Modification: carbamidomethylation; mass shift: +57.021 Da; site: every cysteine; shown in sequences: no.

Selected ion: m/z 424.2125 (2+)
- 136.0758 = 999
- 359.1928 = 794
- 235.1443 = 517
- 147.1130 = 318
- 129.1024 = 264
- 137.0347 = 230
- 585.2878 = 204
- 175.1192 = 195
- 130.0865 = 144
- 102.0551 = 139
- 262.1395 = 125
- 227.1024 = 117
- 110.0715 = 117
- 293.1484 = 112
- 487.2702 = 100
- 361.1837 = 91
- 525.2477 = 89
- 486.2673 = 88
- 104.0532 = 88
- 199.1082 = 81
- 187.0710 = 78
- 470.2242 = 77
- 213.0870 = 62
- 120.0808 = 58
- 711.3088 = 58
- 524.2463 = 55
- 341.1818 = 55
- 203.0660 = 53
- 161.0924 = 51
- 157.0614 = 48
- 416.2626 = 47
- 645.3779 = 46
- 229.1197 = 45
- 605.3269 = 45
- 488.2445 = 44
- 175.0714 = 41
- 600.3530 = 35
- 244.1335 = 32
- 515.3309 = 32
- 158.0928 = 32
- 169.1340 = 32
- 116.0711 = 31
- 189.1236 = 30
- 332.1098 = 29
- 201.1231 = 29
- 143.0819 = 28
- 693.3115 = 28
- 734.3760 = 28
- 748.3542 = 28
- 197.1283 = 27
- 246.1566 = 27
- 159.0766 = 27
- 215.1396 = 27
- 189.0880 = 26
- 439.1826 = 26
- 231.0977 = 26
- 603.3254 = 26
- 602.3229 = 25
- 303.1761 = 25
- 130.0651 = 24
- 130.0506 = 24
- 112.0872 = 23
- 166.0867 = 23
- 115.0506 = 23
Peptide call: VYPEPDK (prob. 99%)
Formula: C39H58N8O13; Precursor error: -2.2 ppm; Matched intensity: 63%; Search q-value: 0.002; Protein: Cytochrome P450 (A0A8R1WF28); Protein's organism: Bombyx mori; Observed mass: 846.410 Da; Stretches of unproven order: P3-E4
Fragment annotation:
136.08: imm(Y)
359.19: y3
235.14: a2
147.11: y1
129.10: y1-H2O
585.29: y5
130.09: y1-NH3
102.06: imm(E)
262.14: y2
227.10: internal-PE
293.15: y5(2+)
199.11: internal-PE-CO
470.22: y4-H2O
213.09: internal-PD
341.18: y3-H2O
244.13: y2-H2O
748.35: y6
439.18: internal-PEPD

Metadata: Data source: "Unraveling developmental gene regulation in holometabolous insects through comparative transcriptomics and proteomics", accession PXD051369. Source organism: Bombyx mori. Conditions of this sample: material: whole animal; time: egg, freshly laid (white); stage: egg. The protease used was trypsin. Spectra from Orbitrap Exploris 480, fragmentation method HCD.